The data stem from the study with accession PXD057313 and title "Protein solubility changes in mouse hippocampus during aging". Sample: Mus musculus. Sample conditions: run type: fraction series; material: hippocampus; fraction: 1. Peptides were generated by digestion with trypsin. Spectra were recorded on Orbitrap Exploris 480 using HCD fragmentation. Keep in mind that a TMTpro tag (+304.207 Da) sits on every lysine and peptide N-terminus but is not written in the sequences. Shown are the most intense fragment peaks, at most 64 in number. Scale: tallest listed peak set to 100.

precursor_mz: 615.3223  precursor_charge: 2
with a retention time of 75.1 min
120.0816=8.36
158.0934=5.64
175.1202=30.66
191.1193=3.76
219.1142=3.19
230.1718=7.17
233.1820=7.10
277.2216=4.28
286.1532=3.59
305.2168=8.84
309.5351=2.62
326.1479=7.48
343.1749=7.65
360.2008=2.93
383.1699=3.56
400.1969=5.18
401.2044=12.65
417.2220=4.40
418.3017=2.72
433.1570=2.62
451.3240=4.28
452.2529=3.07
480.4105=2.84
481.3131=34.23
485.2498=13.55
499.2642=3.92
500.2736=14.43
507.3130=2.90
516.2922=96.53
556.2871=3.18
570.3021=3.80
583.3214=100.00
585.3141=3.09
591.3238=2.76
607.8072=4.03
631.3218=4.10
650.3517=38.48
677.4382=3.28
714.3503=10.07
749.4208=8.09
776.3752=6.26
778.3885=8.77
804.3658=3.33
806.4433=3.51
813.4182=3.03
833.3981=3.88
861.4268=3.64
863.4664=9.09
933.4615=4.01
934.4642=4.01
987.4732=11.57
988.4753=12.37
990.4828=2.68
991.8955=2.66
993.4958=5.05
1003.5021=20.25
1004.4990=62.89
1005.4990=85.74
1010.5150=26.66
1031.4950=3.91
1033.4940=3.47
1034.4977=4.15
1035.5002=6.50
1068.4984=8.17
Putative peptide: M(+15.99)FDVGGQR, confident
Chemical formula: C46[13C]7H85N13[15N]2O16S
Order taken from the database: G6-Q7
Peak identities:
120.0816=8.36 <imm(F)>
158.0934=5.64 <y1-NH3+>
175.1202=30.66 <y1+>
191.1193=3.76 <unassigned>
219.1142=3.19 <unassigned>
230.1718=7.17 <unassigned>
233.1820=7.10 <unassigned>
277.2216=4.28 <unassigned>
286.1532=3.59 <y2-NH3+>
305.2168=8.84 <cleaved tag>
309.5351=2.62 <unassigned>
326.1479=7.48 <unassigned>
343.1749=7.65 <y3-NH3+>
360.2008=2.93 <y3+>
383.1699=3.56 <unassigned>
400.1969=5.18 <y4-NH3+>
401.2044=12.65 <unassigned>
417.2220=4.40 <y4+>
418.3017=2.72 <unassigned>
433.1570=2.62 <unassigned>
451.3240=4.28 <unassigned>
452.2529=3.07 <b1+>
480.4105=2.84 <unassigned>
481.3131=34.23 <unassigned>
485.2498=13.55 <unassigned>
499.2642=3.92 <y5-NH3+>
500.2736=14.43 <unassigned>
507.3130=2.90 <unassigned>
516.2922=96.53 <y5+>
556.2871=3.18 <unassigned>
570.3021=3.80 <unassigned>
583.3214=100.00 <precursor-CH4SO++>
585.3141=3.09 <unassigned>
591.3238=2.76 <unassigned>
607.8072=4.03 <unassigned>
631.3218=4.10 <y6+>
650.3517=38.48 <b3-CH4SO+>
677.4382=3.28 <unassigned>
714.3503=10.07 <b3+>
749.4208=8.09 <b4-CH4SO+>
776.3752=6.26 <unassigned>
778.3885=8.77 <y7+>
804.3658=3.33 <unassigned>
806.4433=3.51 <b5-CH4SO+>
813.4182=3.03 <b4+>
833.3981=3.88 <unassigned>
861.4268=3.64 <unassigned>
863.4664=9.09 <b6-CH4SO+>
933.4615=4.01 <unassigned>
934.4642=4.01 <unassigned>
987.4732=11.57 <unassigned>
988.4753=12.37 <unassigned>
990.4828=2.68 <unassigned>
991.8955=2.66 <unassigned>
993.4958=5.05 <unassigned>
1003.5021=20.25 <unassigned>
1004.4990=62.89 <unassigned>
1005.4990=85.74 <unassigned>
1010.5150=26.66 <unassigned>
1031.4950=3.91 <unassigned>
1033.4940=3.47 <unassigned>
1034.4977=4.15 <unassigned>
1035.5002=6.50 <unassigned>
1068.4984=8.17 <unassigned>